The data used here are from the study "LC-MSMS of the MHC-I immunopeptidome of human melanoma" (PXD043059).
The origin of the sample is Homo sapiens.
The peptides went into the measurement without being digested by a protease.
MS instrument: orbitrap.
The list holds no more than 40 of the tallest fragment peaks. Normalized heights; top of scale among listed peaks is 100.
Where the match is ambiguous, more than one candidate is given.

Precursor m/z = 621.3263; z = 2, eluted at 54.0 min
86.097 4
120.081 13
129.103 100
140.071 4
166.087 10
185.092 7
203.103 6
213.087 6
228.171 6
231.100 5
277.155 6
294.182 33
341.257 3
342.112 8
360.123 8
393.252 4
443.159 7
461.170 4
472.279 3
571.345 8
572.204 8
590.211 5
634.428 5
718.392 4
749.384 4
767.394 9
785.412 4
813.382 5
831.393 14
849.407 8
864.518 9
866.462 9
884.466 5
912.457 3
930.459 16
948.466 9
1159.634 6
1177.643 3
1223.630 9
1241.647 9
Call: ETM[+15.9949]TEKLVKF
Conf.: 0.99
Close rivals: none in contention
Mods: oxidation on M3 | Molecular formula: C55H92N12O18S | Backbone bonds with an ion: 6 of 9 | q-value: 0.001 | Species: Homo sapiens | Precursor neutral mass: 1240.638 Da | Stretches of unproven order: E1-T2, T4-E5, K6-L7
Matched peaks:
86.097 4 imm L/I
120.081 13 imm F
129.103 100 ?
140.071 4 ?
166.087 10 y1
185.092 7 ?
203.103 6 a2
213.087 6 b2-H2O
228.171 6 int VK
231.100 5 b2
277.155 6 y2-NH3
294.182 33 y2
341.257 3 int KLV
342.112 8 ?
360.123 8 b3-H2O
393.252 4 y3
443.159 7 ?
461.170 4 b4-H2O
472.279 3 int TEKL
571.345 8 ?
572.204 8 ?
590.211 5 b5-H2O
634.428 5 y5
718.392 4 ?
749.384 4 ?
767.394 9 ?
785.412 4 ?
813.382 5 ?
831.393 14 b7-H2O
849.407 8 b7
864.518 9 y7
866.462 9 ?
884.466 5 ?
912.457 3 ?
930.459 16 b8-H2O
948.466 9 b8
1159.634 6 ?
1177.643 3 ?
1223.630 9 ?
1241.647 9 parent